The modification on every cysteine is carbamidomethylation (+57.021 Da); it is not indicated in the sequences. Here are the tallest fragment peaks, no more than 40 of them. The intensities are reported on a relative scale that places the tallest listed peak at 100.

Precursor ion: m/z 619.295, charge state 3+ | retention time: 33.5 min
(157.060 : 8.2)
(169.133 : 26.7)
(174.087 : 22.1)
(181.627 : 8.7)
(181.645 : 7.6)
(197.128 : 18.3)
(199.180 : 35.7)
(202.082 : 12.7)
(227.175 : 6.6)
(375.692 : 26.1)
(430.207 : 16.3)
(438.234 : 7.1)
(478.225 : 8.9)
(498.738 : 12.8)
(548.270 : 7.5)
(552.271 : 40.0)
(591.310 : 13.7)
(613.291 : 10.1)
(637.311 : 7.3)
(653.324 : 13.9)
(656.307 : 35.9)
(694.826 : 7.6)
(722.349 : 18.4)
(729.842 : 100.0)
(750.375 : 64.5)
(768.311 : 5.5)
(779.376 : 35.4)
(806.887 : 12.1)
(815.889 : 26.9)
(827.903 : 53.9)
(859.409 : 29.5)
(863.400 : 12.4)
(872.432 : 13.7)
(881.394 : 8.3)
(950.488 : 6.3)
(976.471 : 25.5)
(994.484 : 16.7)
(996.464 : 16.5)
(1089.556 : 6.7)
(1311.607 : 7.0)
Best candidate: NSPVFSEVHHMISSER, 0.99
Modifications: none; Chemical formula: C79H122N24O26S; Theoretical neutral mass: 1854.8683 Da; Backbone bonds with an ion: 10 of 15; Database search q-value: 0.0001; Protein match: Lanosterol synthase ERG7 (ERG7, P38604); Organism: Saccharomyces cerevisiae; Observed mass: 1854.863 Da
Peak identities: y(4) = 478.225 | y(5) +I = 591.310 | y(6) +M = 722.349 | y(7) +H = 859.409 | y(7)²⁺ = 430.207 | y(8) +H = 996.464 | y(8)²⁺ = 498.738 | y(9)²⁺ +V = 548.270 | y(11) +SE = 1311.607 | y(11)²⁺ = 656.307 | y(12)²⁺ +F = 729.842 | y(13)²⁺ +V = 779.376 | y(14)²⁺ +P = 827.903 | y(14)³⁺ = 552.271 | b(2) +NS = 202.082 | a(2) = 174.087 | parent-H2O³⁺ = 613.291 | int. PV-CO = 169.133 | int. PV = 197.128

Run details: Species of origin: Saccharomyces cerevisiae. Conditions of this sample: strain: BY4741; material: isolated vacuoles; genotype: vps35 deletion; time: stationary phase. Protein cleavage by trypsin. Run on Orbitrap Eclipse, fragmented with HCD.